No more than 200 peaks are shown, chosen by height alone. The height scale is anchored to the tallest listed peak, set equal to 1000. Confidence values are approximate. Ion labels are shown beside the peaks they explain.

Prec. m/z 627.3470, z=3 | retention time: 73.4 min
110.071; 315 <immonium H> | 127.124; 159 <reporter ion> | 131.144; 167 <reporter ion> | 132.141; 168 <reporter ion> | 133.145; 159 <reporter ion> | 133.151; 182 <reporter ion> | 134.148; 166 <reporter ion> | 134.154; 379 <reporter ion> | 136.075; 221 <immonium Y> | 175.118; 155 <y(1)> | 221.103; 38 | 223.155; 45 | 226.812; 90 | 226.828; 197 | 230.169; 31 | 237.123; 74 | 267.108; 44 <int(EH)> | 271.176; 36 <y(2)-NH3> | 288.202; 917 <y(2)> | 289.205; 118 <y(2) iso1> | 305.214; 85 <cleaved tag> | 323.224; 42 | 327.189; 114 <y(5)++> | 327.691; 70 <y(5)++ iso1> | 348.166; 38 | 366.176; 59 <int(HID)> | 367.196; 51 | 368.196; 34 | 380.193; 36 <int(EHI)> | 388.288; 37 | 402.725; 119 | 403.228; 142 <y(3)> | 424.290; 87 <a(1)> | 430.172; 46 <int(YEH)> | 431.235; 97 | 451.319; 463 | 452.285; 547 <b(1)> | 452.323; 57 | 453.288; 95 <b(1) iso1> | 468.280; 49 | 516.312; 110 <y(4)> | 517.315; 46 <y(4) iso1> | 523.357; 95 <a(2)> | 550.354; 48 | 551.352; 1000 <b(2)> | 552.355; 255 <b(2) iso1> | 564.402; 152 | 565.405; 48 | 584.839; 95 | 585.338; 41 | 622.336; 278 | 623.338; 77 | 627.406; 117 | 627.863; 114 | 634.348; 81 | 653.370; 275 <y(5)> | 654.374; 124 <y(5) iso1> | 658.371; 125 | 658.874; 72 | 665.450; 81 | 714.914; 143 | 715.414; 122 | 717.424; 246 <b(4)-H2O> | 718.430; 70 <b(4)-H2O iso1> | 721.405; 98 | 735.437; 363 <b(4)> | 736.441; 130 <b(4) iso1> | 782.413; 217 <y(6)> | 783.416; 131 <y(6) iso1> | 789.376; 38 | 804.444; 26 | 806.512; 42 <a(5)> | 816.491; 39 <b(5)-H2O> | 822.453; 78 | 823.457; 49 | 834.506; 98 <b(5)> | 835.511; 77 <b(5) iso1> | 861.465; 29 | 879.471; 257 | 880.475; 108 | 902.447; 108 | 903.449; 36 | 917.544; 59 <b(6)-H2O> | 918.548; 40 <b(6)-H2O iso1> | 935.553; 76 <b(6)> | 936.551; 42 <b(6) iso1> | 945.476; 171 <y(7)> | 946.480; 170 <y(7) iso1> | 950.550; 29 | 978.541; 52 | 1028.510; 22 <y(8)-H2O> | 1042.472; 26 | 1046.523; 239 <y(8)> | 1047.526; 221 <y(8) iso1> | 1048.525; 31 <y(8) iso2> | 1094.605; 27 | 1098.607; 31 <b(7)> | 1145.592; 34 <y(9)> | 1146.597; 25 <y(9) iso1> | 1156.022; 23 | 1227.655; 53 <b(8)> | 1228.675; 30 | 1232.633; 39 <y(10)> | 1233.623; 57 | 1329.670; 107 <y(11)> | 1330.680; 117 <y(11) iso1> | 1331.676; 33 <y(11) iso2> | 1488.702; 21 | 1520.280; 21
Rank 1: [TMTpro]-FVPSVTYEHIDLR [confident]
Modified residues: a TMTpro tag on the N-terminus; Elemental formula: C81[13C]7H135N19[15N]2O24; Mass error: +1.5 ppm; Bonds covered: 12 of 12; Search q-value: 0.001

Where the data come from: The digest was prepared with trypsin. The mass spectrometer was Orbitrap Fusion Lumos.